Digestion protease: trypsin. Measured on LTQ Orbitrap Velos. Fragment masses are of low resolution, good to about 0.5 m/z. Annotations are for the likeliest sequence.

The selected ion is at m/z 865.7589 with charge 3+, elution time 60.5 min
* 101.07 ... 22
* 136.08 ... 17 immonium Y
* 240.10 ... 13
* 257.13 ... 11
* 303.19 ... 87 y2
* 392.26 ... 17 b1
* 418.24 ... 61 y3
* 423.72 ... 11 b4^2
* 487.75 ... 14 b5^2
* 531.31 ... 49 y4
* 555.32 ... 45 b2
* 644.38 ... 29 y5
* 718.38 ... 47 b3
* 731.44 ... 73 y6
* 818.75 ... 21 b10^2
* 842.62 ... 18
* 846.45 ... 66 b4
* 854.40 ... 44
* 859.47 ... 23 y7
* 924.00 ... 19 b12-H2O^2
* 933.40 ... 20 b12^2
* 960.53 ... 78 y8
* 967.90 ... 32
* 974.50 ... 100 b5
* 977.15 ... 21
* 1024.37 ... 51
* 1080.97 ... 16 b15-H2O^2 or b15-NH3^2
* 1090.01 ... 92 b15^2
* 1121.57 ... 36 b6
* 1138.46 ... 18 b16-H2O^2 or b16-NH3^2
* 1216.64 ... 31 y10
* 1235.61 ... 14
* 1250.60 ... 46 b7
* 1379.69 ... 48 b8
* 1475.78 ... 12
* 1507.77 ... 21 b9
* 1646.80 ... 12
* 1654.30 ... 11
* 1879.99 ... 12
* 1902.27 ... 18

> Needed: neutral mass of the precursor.
2594.255 Da, obtained as 3 × (m/z − 1.00728).

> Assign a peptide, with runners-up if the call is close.
[+304.2054]-SYYQQFEEQQTQSLIDQR
Match confidence: high, 99%
Other contenders: n/a

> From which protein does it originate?
U1 small nuclear ribonucleoprotein C (VIT_07s0104g01170, F6HQ26), residues 36 to 53.

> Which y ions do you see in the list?
y2, y3, y4, y5, y6, y7, y8 and y10.